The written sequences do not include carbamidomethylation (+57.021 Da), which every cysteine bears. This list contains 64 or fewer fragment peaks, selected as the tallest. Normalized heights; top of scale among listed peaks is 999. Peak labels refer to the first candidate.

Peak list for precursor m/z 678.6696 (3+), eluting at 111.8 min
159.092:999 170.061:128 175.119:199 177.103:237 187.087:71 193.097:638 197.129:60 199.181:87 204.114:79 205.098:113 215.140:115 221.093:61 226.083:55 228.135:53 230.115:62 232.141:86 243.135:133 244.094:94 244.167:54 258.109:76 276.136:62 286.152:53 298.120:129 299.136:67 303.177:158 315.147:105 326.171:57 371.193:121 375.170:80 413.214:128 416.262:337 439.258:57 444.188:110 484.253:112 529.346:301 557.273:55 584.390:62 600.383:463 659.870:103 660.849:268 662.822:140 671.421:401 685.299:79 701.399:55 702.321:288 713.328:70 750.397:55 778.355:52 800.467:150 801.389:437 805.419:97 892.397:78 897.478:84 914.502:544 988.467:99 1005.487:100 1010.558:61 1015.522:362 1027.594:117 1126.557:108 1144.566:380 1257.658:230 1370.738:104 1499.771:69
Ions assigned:
413.214 → y3
484.253 → y4
702.321 → y5
801.389 → y6
1015.522 → y8
1144.566 → y9
1257.658 → y10
1370.738 → y11
1499.771 → y12
750.397 → y12^2
221.093 → b2
685.299 → y5-NH3
1126.557 → y9-H2O
805.419 → y13-H2O^2
193.097 → a2
371.193 → internal-QEL
444.188 → internal-WQE
557.273 → internal-WQEL
159.092 → immonium W
Proposed peptide: GYWQELIETLVW(diox)AHEK (probable)
Modified residues: dioxidation on W12
Theoretical neutral mass: 2032.9894 Da
Cleavages seen: 10 of 15
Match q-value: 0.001

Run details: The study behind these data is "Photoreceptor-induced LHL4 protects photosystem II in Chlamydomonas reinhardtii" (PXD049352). The material is from Chlamydomonas reinhardtii. The peptides result from digestion with trypsin. Acquisition was done on Orbitrap Exploris 480.